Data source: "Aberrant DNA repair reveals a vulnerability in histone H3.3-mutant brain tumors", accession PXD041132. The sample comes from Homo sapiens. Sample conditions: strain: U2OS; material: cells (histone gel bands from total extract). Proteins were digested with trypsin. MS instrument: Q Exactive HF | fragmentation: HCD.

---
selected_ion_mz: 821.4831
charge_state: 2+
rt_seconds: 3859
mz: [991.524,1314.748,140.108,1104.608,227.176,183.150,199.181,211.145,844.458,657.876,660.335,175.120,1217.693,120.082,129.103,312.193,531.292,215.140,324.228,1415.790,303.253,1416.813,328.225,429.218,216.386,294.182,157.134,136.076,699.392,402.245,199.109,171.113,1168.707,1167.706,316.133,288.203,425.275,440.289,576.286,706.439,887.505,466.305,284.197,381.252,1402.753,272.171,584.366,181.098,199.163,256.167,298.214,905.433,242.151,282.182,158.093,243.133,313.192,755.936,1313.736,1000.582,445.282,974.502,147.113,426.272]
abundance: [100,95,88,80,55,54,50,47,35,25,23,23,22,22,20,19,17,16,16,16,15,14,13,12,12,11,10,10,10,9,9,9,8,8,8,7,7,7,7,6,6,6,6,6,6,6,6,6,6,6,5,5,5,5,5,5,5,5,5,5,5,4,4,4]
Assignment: ILTPIIFK[+56.0262]EENLR
ID confidence: very likely
Next best: none close
Modified residues: propionylation on K8
Molecular formula: C77H128N18O21
Theoretical neutral mass: 1640.9501 Da
Explained intensity: 71%
Bond coverage: 11 of 12
Measured neutral mass: 1640.952 Da
Residues whose order the peaks leave open: none
Ions assigned:
120.082,immonium F
158.093,y1-NH3+
171.113,TP-CO internal
175.120,y1+
181.098,TP-H2O internal
183.150,PI-CO internal
199.109,TP internal
199.181,a2+
211.145,PI internal
215.140,LT internal
227.176,b2+
288.203,y2+
294.182,LTP-H2O internal
312.193,LTP internal
324.228,PII internal
328.225,b3+
402.245,y3+
425.275,b4+
445.282,IFK[+56.0262] internal
531.292,y4+
657.876,y10++
660.335,y5+
699.392,y11-H2O++
755.936,y12-H2O++
844.458,y6+
974.502,y7-NH3+
991.524,y7+
1104.608,y8+
1217.693,y9+
1314.748,y10+
1415.790,y11+